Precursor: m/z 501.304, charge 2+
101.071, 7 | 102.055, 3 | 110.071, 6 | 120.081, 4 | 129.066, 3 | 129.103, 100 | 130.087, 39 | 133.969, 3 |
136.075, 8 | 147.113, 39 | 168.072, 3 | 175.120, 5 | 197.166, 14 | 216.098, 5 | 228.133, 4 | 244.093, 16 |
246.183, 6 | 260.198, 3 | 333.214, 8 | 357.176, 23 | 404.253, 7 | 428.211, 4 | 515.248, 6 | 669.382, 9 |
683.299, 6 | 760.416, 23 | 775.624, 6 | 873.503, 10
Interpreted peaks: 102.055 (immonium E), 129.103 (y1-H2O), 130.087 (y1-NH3), 147.113 (y1), 246.183 (y2), 333.214 (y3), 357.176 (int(LNE)), 404.253 (y4), 428.211 (int(NEIA)), 669.382 (b6), 760.416 (y7), 873.503 (y8)
Call: KLNEIASVK
How sure: confident, 99%
Modifications: none
Monoisotopic mass: 1000.5917 Da
Bond coverage: 6 of 8
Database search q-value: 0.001
Observed mass: 1000.593 Da
Residues whose order the peaks leave open: N3-I5

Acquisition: Experimental condition: organism: Treponema pedis; material: cell pellet. For digestion, trypsin was used. Tandem mass spectra were obtained on Q Exactive.